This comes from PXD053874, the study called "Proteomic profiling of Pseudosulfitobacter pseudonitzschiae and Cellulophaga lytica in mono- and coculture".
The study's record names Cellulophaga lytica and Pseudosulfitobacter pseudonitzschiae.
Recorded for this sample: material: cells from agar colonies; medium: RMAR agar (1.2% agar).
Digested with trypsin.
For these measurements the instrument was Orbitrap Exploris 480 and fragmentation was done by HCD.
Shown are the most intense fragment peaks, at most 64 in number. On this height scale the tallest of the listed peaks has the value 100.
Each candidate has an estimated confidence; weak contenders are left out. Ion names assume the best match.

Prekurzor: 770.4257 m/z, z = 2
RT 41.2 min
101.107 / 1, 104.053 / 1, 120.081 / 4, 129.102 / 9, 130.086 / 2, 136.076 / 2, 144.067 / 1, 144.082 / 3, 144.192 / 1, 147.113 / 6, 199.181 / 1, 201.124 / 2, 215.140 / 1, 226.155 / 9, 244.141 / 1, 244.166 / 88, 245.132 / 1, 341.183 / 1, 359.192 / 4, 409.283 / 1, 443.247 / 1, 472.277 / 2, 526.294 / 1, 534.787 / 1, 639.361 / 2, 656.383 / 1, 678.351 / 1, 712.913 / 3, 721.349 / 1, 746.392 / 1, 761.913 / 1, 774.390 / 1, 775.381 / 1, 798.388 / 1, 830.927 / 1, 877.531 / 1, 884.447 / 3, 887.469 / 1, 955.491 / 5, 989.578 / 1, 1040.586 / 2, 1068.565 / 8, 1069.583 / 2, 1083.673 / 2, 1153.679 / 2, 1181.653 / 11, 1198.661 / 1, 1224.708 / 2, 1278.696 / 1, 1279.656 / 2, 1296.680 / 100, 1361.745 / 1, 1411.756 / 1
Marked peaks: y1 +K 147.11, y2 +P 244.17, y3 +D 359.19, y4 +L 472.28, y12^2 712.91, b7 884.45, b8 +A 955.49, b9 +I 1068.57, b9^2 534.79, b10 +L 1181.65, b11 +D 1296.68, y1-H2O 129.10, y1-NH3 130.09, y2-H2O 226.16, y3-H2O 341.18, b11-NH3 1279.66, a2 201.12, precursor-NH3^2 761.91, immonium K 101.11
Top candidate: DIQERIEAILDPK - confident, 99%
Modifications: none
Theoretical neutral mass: 1538.8304 Da
Mass error: +4.2 ppm
Bonds covered: 7 of 12
Protein: Zinc-dependent metalloprotease (Celly_0681, F0RBB3)
Position in protein: 814-826
Species: Cellulophaga lytica
Measured neutral mass: 1538.837 Da